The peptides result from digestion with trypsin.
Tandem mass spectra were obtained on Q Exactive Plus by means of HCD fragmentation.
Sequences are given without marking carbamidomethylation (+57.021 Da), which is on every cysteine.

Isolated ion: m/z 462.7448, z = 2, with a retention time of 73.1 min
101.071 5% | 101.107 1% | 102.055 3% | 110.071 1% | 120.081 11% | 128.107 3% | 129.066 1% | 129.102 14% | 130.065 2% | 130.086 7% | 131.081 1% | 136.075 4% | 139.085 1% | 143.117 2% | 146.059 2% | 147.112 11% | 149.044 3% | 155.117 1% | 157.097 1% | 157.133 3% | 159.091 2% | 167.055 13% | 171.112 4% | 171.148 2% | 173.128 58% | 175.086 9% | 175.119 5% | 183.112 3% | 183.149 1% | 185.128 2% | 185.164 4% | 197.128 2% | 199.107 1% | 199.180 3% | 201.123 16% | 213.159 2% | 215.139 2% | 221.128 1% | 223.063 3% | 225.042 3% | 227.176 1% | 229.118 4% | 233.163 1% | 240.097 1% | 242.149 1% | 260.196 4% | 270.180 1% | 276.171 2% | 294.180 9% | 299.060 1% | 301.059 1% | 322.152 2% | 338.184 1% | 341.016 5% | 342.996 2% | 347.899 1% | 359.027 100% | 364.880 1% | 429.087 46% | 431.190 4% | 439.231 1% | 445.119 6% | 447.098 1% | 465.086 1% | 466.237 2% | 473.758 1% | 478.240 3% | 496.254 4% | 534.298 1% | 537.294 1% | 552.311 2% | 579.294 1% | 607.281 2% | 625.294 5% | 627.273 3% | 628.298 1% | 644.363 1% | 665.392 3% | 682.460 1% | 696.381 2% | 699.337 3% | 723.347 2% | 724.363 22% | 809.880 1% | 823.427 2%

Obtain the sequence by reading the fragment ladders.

Precursor at m/z 462.7448 and 2+, hence neutral mass 923.475 Da.

y series | from C-terminus | start H2O + H+ (19.018):
y1 147.112: +128.094 = K
y2 294.180: +147.068 = F
y? 496.254: +202.074 = a gap (could be A + M, or D + S, in either order)
y? 625.294: +129.040 = E
y? 724.363: +99.069 = V
y? 823.427: +99.064 = V
Remaining mass between the last y ion and MH+: 101.06 = T

From these steps alone: TVVE(202.074 Da)FK.

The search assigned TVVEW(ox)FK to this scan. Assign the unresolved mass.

202.074 Da is W(ox), whose residues add up to 202.074.
Whole peptide: calculated 923.475 Da, measured 923.475.

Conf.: 0.90
What each peak is:
101.107 imm. K
102.055 imm. E
120.081 imm. F
129.102 y1-H2O
130.086 y1-NH3
147.112 y1
159.091 imm. W
173.128 a2
183.112 b2-H2O
201.123 b2
276.171 y2-H2O
294.180 y2
431.190 internal VEW(ox)
478.240 y3-H2O
496.254 y3
607.281 y4-H2O
625.294 y4
724.363 y5
823.427 y6